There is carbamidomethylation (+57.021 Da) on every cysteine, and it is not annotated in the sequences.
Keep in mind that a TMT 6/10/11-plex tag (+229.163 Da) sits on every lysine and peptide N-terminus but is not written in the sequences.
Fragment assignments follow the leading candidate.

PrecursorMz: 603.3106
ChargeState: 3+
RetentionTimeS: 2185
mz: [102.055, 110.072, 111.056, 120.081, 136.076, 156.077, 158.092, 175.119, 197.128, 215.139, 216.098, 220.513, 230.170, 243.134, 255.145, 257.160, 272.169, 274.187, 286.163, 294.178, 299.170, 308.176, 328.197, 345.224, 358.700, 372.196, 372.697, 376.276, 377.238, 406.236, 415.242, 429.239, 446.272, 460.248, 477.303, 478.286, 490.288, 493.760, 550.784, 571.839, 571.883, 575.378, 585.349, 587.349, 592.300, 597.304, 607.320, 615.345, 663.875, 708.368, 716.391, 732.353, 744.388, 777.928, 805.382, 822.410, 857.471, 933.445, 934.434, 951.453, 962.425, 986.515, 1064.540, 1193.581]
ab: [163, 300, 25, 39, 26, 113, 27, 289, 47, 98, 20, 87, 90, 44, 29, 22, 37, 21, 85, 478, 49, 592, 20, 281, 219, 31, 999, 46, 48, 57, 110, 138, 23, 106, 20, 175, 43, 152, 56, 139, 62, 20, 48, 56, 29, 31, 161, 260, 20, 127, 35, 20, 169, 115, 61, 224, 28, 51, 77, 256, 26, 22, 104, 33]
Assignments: 102.055 imm E; 110.072 imm H; 120.081 imm F; 158.092 y1-NH3; 175.119 y1; 215.139 int. EI-CO; 216.098 int. NT; 230.170 intact tag; 243.134 int. EI; 257.160 y2-NH3; 274.187 y2; 299.170 b3-H2O^2; 308.176 b3^2; 328.197 y3-NH3; 345.224 y3; 372.697 b4^2; 377.238 b1; 429.239 b5^2; 460.248 y4; 478.286 b2; 493.760 b6^2; 550.784 b7^2; 587.349 a3; 592.300 b8-H2O^2; 607.320 y5; 615.345 b3; 708.368 y6; 716.391 a4; 732.353 b10^2; 744.388 b4; 805.382 y7-NH3; 822.410 y7; 857.471 b5; 933.445 y8-H2O; 934.434 y8-NH3; 951.453 y8; 986.515 b6; 1064.540 y9; 1193.581 y10
Leading candidate: FTHEIENTFDAVR (high)
Formula: C78[13C]4H123N20[15N]O25
Calculated monoisotopic mass: 1806.9104 Da
Precursor mass error: -0.2 ppm
Backbone bonds with an ion: 12 of 12
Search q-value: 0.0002
Residues whose order the peaks leave open: none

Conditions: Sampled organism(s): Oceanidesulfovibrio marinus. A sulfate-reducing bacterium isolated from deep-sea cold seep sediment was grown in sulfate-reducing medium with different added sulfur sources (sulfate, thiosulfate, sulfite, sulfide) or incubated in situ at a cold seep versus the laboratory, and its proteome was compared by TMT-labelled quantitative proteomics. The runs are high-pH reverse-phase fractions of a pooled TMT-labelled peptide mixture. The peptides result from digestion with trypsin. Instrument = Q Exactive Plus; fragmentation = HCD.